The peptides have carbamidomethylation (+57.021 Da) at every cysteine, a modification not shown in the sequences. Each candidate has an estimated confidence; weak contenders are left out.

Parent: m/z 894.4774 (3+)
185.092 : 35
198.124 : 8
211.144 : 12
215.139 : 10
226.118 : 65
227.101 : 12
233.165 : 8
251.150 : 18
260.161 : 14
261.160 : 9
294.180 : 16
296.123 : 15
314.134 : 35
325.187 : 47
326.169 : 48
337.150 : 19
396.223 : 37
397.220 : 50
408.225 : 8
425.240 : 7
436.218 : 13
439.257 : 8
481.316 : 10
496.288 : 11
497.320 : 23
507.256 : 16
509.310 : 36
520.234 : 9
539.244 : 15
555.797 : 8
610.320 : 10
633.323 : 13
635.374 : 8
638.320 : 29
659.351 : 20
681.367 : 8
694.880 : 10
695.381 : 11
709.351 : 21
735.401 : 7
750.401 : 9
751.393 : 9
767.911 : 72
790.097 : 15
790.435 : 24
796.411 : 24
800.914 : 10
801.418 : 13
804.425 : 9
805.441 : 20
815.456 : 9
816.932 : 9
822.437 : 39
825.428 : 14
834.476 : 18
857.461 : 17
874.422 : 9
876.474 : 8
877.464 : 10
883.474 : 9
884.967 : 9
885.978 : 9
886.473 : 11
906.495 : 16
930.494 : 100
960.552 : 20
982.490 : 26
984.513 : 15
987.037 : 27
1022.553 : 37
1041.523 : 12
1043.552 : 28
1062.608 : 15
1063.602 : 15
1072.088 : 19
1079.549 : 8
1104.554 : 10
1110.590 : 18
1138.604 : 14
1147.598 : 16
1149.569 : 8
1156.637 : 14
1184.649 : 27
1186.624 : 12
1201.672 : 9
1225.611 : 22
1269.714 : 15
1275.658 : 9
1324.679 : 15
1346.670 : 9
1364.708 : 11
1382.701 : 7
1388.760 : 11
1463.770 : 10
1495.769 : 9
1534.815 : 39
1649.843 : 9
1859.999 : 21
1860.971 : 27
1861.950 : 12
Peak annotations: y2 at 260.161 | y3 at 397.220 | y4 at 496.288 | y5 at 659.351 | y6 at 796.411 | y7 at 982.490 | y8 at 1110.590 | y8(2+) at 555.797 | y9 at 1225.611 | y10 at 1324.679 | y12 at 1534.815 | y12(2+) at 767.911 | y13 at 1649.843 | y13(2+) at 825.428 | y15(2+) at 930.494 | y16(2+) at 987.037 | y17(2+) at 1022.553 | y18(2+) at 1072.088 | y20(2+) at 1184.649 | y20(3+) at 790.097 | b2 at 185.092 | b3 at 314.134 | b5 at 539.244 | b6 at 638.320 | b7 at 709.351 | b8 at 822.437 | b11 at 1147.598 | b3-H2O at 296.123 | b8-H2O at 804.425 | a6 at 610.320 | internal PQ-CO at 198.124 | internal LP at 211.144 | internal PQ at 226.118 | internal PE at 227.101 | internal HL at 251.150 | internal PQV at 325.187 | internal PID at 326.169 | internal PQVA at 396.223 | internal DPIV at 425.240 | internal LPID at 439.257 | internal PQVAL at 509.310 | internal PIDPIV at 635.374 | y20(3+) iso1 at 790.435
Rank 1: SPEPQVALPIDPIVDKWHYVHLQ 99%
Modified residues: none
Chemical formula: C126H189N31O34
Calculated mass: 2680.4013 Da
Precursor error: +3.4 ppm
Explained intensity: 61%
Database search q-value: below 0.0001
Observed mass: 2680.410 Da
Stretches of unproven order: S1-P2, P4-Q5, P9-I10, P12-I13, L22-Q23

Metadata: The origin of the sample is Nasonia vitripennis. Protease used: trypsin. Data were collected on Q Exactive HF.